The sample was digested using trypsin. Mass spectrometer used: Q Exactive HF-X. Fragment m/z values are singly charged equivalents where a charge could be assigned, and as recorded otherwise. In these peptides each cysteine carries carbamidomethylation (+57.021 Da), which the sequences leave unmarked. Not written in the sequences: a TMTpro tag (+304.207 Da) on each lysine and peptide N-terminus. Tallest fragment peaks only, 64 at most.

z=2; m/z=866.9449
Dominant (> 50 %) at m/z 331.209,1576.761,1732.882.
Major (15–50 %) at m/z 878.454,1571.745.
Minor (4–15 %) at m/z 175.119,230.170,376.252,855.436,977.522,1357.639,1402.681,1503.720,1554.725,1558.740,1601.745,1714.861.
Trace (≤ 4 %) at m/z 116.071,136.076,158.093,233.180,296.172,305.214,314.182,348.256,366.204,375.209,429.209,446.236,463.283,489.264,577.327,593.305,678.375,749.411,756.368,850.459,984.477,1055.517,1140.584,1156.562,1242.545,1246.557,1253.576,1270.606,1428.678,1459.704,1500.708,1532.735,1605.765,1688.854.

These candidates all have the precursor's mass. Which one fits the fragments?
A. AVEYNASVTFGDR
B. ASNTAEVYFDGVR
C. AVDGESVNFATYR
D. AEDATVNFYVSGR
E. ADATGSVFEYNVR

B, that is, ASNTAEVYFDGVR. In terms of matched b and y ions, the counts are 3 for A, 21 for B, 3 for C, 3 for D and 4 for E.

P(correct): 99%
Matched peaks: 1732.882: precursor | 331.209: y3 | 878.454: b6 | 175.119: y1 | 977.522: b7 | 376.252: b1 | 1357.639: y12 | 1402.681: b10 | 855.436: y7 | 1055.517: y9 | 1140.584: b8 | 348.256: a1 | 577.327: b3 | 678.375: b4 | 749.411: b5 | 756.368: y6 | 1156.562: y10 | 1270.606: y11 | 305.214: tag ion | 158.093: y1-NH3 | 463.283: b2 | 136.076: immonium Y | 984.477: y8 | 314.182: y3-NH3 | 429.209: y4-NH3 | 593.305: y5 | 446.236: y4 | 1459.704: b11 | 1253.576: y11-NH3 | 850.459: a6